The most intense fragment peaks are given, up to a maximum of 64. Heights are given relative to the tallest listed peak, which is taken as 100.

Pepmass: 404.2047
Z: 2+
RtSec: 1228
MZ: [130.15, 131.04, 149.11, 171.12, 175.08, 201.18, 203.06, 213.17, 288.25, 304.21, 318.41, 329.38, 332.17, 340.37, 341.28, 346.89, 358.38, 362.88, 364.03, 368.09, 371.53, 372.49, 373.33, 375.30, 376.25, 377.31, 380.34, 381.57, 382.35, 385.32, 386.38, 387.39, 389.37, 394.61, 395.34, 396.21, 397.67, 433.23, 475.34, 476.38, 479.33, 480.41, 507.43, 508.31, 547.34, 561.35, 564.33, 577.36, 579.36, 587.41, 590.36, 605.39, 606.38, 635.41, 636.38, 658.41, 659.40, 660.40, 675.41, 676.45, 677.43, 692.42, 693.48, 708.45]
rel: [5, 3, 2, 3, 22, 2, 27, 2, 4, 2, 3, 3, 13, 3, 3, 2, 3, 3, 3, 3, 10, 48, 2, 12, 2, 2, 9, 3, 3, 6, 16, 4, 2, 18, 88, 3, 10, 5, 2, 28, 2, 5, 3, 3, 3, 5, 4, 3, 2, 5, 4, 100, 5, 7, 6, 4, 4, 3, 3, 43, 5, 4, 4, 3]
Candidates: {"MAETSLR": 0.99}
Mods: none
Chemical formula: C32H58N10O12S
Calculated mass: 806.3956 Da
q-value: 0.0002
Measured neutral mass: 806.395 Da
Interpreted peaks:
- 175.08: y1+ or a2+
- 203.06: b2+
- 288.25: y2+
- 304.21: a3+
- 332.17: b3+
- 375.30: y3+
- 376.25: y3+ isotope
- 395.34: precursor-H2O++
- 433.23: b4+
- 476.38: y4+
- 587.41: y5-H2O+
- 605.39: y5+
- 606.38: y5+ isotope
- 658.41: y6-H2O+
- 676.45: y6+
- 677.43: y6+ isotope

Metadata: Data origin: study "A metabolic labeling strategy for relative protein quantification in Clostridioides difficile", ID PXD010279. Sample species: Clostridioides difficile 630. Sample conditions: strain: 630Δerm; material: cells; extract: cytosolic protein fraction; medium: brain heart infusion (BHI) complex medium; time: late exponential phase; internal standard: 15N-labelled cells grown on 15N-CDCM. Digestion of the proteins employed trypsin. Acquisition: CID on LTQ Orbitrap Velos. MS2 resolution: low (0.5 m/z tolerance).